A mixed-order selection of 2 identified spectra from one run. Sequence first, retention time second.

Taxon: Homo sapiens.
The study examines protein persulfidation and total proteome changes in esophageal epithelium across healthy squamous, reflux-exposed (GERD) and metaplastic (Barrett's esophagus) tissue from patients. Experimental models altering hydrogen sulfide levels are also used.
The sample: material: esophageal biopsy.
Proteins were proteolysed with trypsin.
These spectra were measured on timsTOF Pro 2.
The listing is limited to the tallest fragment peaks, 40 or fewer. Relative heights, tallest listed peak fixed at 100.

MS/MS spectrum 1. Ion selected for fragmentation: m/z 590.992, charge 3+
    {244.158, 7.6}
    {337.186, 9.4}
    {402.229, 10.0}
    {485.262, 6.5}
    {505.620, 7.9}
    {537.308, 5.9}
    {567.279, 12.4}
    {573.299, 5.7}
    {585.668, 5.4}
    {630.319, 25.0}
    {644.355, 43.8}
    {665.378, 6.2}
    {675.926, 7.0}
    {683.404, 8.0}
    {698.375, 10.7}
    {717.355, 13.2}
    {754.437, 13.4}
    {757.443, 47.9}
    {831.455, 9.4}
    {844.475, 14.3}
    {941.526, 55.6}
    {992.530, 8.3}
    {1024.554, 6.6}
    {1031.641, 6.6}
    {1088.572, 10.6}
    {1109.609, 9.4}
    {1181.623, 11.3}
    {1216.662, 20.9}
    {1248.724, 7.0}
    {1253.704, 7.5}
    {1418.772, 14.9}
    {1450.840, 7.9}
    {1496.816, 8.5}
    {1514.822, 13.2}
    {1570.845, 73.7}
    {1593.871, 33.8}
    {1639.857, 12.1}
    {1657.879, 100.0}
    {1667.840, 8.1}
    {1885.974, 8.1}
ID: LSGPSLKM(+15.99)PSLEISAPK
Estimated confidence: 99%
Fragment assignments:
337.186,b4-H2O
402.229,y4
537.308,b6-H2O
644.355,y6
665.378,y12 2+
683.404,b7
757.443,y7
844.475,y8
941.526,y9
1088.572,y10
1109.609,b11-H2O
1216.662,y11
1496.816,y14-NH3
1570.845,y15
1593.871,y16-CH4SO
1639.857,y16-H2O
1657.879,y16
tR = 72.3 min

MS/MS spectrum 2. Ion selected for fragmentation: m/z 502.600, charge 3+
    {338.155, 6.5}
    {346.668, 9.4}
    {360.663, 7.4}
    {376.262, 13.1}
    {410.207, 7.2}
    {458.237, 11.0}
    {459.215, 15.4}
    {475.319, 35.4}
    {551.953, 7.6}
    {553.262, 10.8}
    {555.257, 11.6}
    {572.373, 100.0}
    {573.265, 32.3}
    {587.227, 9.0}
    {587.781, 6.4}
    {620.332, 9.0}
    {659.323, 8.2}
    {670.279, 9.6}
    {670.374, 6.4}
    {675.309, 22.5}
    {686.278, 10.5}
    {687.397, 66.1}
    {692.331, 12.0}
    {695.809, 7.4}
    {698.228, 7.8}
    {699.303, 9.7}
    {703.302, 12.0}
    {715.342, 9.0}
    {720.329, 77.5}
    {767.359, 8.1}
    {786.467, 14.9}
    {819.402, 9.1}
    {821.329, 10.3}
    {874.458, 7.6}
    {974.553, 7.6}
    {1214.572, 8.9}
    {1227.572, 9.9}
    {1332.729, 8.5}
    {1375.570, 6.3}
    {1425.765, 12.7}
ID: DSQKNFVDPVTKK
Estimated confidence: 99%
Fragment assignments:
360.663,b6 2+
376.262,y3
410.207,b7 2+
459.215,b4
475.319,y4
555.257,b5-H2O
572.373,y5
573.265,b5
670.374,y6-NH3
687.397,y6
692.331,a6
703.302,b6-NH3
720.329,b6
786.467,y7
819.402,b7
1214.572,b11-NH3
tR = 27.4 min